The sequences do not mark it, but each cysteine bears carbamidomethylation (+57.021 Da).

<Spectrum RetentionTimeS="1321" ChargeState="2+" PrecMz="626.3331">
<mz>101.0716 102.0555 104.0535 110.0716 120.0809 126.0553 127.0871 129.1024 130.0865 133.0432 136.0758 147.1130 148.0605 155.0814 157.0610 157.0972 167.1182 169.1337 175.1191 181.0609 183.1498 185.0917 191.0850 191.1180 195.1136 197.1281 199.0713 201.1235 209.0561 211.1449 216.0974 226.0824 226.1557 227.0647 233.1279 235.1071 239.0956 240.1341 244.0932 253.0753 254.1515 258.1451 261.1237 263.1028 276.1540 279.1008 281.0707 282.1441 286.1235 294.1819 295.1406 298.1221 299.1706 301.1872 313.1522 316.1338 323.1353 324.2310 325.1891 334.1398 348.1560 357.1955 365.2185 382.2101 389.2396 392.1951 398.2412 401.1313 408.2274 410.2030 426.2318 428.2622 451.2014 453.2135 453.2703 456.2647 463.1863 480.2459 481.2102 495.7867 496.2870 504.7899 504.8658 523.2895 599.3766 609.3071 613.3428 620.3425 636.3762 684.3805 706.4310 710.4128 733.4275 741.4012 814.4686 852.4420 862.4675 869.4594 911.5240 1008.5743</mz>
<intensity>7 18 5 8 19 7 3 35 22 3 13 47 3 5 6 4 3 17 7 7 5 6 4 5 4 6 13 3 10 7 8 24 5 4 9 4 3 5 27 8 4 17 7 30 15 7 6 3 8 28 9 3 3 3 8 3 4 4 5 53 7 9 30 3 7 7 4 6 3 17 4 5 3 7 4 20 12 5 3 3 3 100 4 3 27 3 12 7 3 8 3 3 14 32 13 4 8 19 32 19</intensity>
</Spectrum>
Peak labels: [(147.1130, "y1+"), (276.1540, "y2+"), (389.2396, "y3+"), (599.3766, "y5+"), (814.4686, "y7+"), (911.5240, "y8+"), (456.2647, "y8++"), (1008.5743, "y9+"), (504.7899, "y9++"), (244.0932, "b2+"), (129.1024, "y1-H2O+"), (130.0865, "y1-NH3+"), (258.1451, "y2-H2O+"), (710.4128, "y6-NH3+"), (495.7867, "y9-H2O++"), (226.0824, "b2-H2O+"), (227.0647, "b2-NH3+"), (323.1353, "b3-H2O+"), (102.0555, "a1+"), (216.0974, "a2+"), (313.1522, "a3+"), (282.1441, "internal PPS"), (324.2310, "internal PLI"), (410.2030, "internal PPSQ"), (453.2703, "internal PLIE"), (523.2895, "internal PSQPL"), (620.3425, "internal PPSQPL"), (636.3762, "internal PSQPLI"), (101.0716, "immonium Q"), (496.2870, "y9-H2O++ isotope")]
Peptide candidates:
- ENPPSQPLIEK [high, 99%]
Formula: C55H90N14O19
Mass error: +0.8 ppm
Backbone bonds with an ion: 7 of 10
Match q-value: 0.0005
Measured neutral mass: 1250.652 Da
Order not shown by the fragments: E1-N2, S5-Q6, P7-L8
Another precursor seems to contribute: MGPVQGAGGAPGVR, 2+, precursor 627.33. Ions: y1+ 175.1191, b3+ 286.1235, y4+ 428.2622, y7+ 613.3428, y8+ 684.3805, y9+ 741.4012, y10+ 869.4594

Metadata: Enzyme: trypsin. Fragmentation was carried out by HCD.